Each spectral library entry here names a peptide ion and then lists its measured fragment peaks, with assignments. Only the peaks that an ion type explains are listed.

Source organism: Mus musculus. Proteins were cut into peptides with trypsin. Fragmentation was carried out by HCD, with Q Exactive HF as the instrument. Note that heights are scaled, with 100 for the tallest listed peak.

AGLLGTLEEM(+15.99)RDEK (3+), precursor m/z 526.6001
952.403|32.3 y7
888.406|29.4 y7-CH4SO
823.363|20.3 y6
759.361|16.4 y6-CH4SO
668.826|63.0 y11^2
636.827|34.7 y11-CH4SO^2
612.283|97.6 y10^2
580.285|59.7 y10-CH4SO^2
533.251|22.0 y8^2
276.156|54.2 y2
272.160|16.1 internal-LGT
258.145|59.3 y2-H2O
254.149|26.6 internal-LGT-H2O
242.149|79.0 b3
147.113|44.3 y1
130.087|27.5 y1-NH3
129.103|100.0 y1-H2O
129.066|16.9 b2
Match confidence: high

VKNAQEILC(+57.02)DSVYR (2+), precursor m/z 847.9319
1467.695|100.0 y12
1450.676|10.9 y12-NH3
1353.644|68.1 y11
1282.613|70.6 y10
1171.584|11.2 b10
1154.551|75.5 y9
1136.555|9.5 y9-H2O
1025.514|57.6 y8
912.427|90.5 y7
839.414|24.7 precursor-NH3^2
799.334|52.1 y6
798.395|26.9 y13^2
789.882|11.8 y13-NH3^2
783.443|15.0 b7
670.353|9.5 b6
524.284|60.9 y4
342.215|20.3 b3
338.187|10.8 y2
314.146|15.9 internal-NAQ
228.171|37.1 b2
186.087|13.7 internal-NA
175.119|35.3 y1
136.076|10.7 immonium Y
Match confidence: high

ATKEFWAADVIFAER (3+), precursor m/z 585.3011
1020.481|31.2 b9
991.521|5.9 y9
849.443|37.4 y7
834.410|14.6 b7
763.375|15.4 b6
745.368|5.8 b6-H2O
734.421|24.7 y6
635.351|83.4 y5
591.291|5.1 internal-KEFW
577.297|7.7 b5
522.267|100.0 y4
430.230|8.0 b4
417.713|6.9 b7^2
375.198|30.0 y3
358.172|5.7 y3-NH3
318.180|5.9 y5^2
304.162|5.4 y2
286.140|5.5 internal-ADV
261.158|5.5 internal-IF
258.145|5.6 internal-KE
258.109|12.6 internal-AAD
240.134|6.9 internal-KE-H2O
233.165|5.9 internal-IF-CO
175.119|38.9 y1
173.091|8.8 b2
159.091|22.1 immonium W
Match confidence: high